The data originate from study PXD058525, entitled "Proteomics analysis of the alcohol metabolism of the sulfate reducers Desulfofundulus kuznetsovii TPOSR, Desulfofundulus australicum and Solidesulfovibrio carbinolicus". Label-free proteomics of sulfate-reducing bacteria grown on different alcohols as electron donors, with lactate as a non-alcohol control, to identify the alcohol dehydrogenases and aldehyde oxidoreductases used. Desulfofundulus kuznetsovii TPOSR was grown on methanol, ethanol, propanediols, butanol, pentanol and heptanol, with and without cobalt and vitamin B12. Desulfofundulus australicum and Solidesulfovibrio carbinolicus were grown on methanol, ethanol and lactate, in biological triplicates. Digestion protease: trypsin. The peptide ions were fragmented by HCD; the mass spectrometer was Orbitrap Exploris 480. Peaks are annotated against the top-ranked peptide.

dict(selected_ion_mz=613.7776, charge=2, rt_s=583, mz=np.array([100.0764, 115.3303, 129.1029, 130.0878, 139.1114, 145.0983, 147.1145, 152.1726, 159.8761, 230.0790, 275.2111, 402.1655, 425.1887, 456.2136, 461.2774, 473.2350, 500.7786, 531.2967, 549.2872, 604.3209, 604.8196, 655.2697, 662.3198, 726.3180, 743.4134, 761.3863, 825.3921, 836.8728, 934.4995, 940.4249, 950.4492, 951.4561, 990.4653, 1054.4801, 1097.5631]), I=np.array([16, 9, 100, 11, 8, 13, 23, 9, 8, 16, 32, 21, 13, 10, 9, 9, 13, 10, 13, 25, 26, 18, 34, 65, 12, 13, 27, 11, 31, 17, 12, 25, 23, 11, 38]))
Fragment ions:
129.1029  y1-H2O+
130.0878  y1-NH3+
145.0983  a2+
147.1145  y1+
402.1655  b4+
425.1887  y3+
655.2697  y5+
662.3198  y6-CH4SO+
726.3180  y6+
825.3921  y7+
940.4249  y8+
990.4653  y9-CH4SO+
1054.4801  y9+
Interpretation: ATNDVATEMM(+15.99)K
Conf.: 0.60
Runners-up: ATNDVATEM(+15.99)MK [0.40]
Protein match: DNA-directed RNA polymerase subunit beta' (rpoC, A0A4P6HIE3)
Protein positions: 683-693
Measured neutral mass: 1225.541 Da